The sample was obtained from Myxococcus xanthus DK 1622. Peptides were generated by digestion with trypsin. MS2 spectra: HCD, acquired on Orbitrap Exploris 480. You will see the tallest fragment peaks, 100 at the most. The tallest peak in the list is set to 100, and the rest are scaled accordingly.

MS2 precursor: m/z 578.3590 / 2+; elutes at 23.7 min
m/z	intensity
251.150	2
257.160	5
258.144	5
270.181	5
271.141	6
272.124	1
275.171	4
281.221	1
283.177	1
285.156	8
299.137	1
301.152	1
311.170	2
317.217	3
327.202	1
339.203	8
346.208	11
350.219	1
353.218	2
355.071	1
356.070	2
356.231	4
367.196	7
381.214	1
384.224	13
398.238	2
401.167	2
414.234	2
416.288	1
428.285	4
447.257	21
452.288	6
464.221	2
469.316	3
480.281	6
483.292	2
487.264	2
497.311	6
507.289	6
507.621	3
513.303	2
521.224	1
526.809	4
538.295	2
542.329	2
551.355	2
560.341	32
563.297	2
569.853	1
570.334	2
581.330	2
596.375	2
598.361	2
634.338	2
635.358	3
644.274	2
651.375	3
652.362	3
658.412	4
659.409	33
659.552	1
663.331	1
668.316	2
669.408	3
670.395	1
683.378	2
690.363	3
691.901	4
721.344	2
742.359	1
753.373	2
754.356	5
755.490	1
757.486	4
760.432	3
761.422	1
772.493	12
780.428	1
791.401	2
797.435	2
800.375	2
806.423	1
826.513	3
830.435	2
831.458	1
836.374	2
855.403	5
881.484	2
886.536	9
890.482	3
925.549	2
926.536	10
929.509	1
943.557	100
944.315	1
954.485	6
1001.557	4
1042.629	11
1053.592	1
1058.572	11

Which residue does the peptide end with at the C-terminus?
Lysine (K)

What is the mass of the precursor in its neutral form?
The calculation (m/z − 1.00728) × 2 returns 1154.703 Da.

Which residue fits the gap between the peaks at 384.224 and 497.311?
The gap is 113.087, which matches leucine or isoleucine (L/I), residue mass 113.084.

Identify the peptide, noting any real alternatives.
{"LVGNLVLTAQK": "very high"}

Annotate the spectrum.
943.557 y9
659.409 y6
560.341 y5
447.257 y4
384.224 b4
772.493 y7
1042.629 y10
346.208 y3
926.536 y9-NH3
886.536 y8
285.156 int GNL
367.196 b4-NH3
497.311 b5
480.281 b5-NH3
271.141 int VGN
270.181 b3
258.144 y2-NH3
257.160 y2-H2O
275.171 y2
356.231 a4
469.316 a5
925.549 y9-H2O
596.375 b6
513.303 y10-NH3 2+
542.329 y5-H2O
414.234 int LTAQ
327.202 int NLV
301.152 int TAQ

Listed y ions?
y2, y3, y4, y5, y6, y7, y8, y9 and y10.

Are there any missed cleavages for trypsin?
No missed cleavages.

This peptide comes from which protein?
OB-fold nucleic acid binding domain protein (MXAN_2808, Q1D8J8), residues 258 to 268.